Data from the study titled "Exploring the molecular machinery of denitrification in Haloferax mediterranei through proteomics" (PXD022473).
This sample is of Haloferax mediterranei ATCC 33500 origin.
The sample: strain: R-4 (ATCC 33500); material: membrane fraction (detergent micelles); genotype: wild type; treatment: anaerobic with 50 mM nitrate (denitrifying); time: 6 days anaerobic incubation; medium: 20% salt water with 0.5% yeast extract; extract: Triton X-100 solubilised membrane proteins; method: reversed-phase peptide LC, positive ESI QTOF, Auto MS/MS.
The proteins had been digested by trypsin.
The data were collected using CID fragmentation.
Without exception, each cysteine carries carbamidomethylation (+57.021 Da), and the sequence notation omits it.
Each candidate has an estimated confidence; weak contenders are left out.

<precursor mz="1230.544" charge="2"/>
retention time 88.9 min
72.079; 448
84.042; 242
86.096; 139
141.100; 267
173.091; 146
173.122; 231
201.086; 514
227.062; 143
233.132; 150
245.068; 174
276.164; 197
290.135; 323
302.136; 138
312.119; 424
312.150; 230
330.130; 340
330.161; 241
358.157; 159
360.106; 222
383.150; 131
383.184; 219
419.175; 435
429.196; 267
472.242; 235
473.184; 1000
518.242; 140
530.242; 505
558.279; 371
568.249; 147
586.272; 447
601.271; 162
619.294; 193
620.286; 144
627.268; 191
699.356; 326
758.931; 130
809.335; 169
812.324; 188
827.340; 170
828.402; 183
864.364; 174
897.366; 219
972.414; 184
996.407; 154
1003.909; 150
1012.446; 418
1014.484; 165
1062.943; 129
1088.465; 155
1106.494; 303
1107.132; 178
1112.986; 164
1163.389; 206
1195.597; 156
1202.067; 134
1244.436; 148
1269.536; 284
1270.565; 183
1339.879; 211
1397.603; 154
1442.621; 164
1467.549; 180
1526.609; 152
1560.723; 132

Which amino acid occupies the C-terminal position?
Alanine (A)

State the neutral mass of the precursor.
Neutral mass: 2459.073 Da; formula: (m/z − 1.00728) × 2.

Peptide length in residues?
The peptide has 21 residues.

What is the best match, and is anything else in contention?
IDEDLIEDYYQEDAETVEAEA
Match probability: 90%

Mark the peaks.
* 290.135 = y3 +AEA
* 419.175 = y4 +E
* 518.242 = y5 +V
* 619.294 = y6 +T
* 358.157 = b3 +IDE
* 473.184 = b4 +D
* 586.272 = b5 +L
* 699.356 = b6 +I
* 828.402 = b7 +E
* 1106.494 = b9 +DY
* 1269.536 = b10 +Y
* 1397.603 = b11 +Q
* 201.086 = y2-H2O
* 601.271 = y6-H2O
* 1088.465 = b9-H2O
* 330.161 = a3
* 558.279 = a5
* 302.136 = AET internal
* 312.119 = EAE-H2O internal
* 330.130 = EAE internal
* 429.196 = VEAE internal
* 72.079 = immonium V
* 86.096 = immonium L/I